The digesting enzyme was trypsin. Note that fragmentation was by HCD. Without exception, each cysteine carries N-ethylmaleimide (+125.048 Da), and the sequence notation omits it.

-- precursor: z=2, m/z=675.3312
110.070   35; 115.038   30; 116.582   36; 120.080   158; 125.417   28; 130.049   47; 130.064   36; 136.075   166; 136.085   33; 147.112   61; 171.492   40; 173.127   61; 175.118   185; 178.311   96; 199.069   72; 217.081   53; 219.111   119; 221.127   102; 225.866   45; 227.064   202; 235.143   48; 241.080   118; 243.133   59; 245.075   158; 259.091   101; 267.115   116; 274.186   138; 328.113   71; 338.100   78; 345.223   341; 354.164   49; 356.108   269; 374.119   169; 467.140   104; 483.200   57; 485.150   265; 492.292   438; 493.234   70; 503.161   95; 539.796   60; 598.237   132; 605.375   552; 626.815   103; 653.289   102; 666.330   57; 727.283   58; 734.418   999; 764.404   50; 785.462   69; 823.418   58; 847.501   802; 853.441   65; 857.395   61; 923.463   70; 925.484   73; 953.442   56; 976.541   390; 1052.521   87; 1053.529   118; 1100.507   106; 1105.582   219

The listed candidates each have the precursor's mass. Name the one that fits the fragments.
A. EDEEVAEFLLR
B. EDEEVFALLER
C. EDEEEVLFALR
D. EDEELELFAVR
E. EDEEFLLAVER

Option D. Matches (b and y ions) = 7 for A, 7 for B, 7 for C, 12 for D and 7 for E.

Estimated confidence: almost certain, 99%
Marked peaks:
| m/z | ion |
|---|---|
| 120.08 | Imm-F |
| 175.12 | y1 |
| 217.08 | a2 |
| 219.11 | int FA |
| 227.06 | b2-H2O |
| 241.08 | int EE-H2O |
| 243.13 | int EL |
| 245.08 | b2 |
| 259.09 | int EE |
| 274.19 | y2 |
| 345.22 | y3 |
| 356.11 | b3-H2O |
| 374.12 | b3 |
| 485.15 | b4-H2O |
| 492.29 | y4 |
| 503.16 | b4 |
| 598.24 | b5-H2O |
| 605.38 | y5 |
| 666.33 | prec-H2O^2+ |
| 734.42 | y6 |
| 847.50 | y7 |
| 976.54 | y8 |
| 1105.58 | y9 |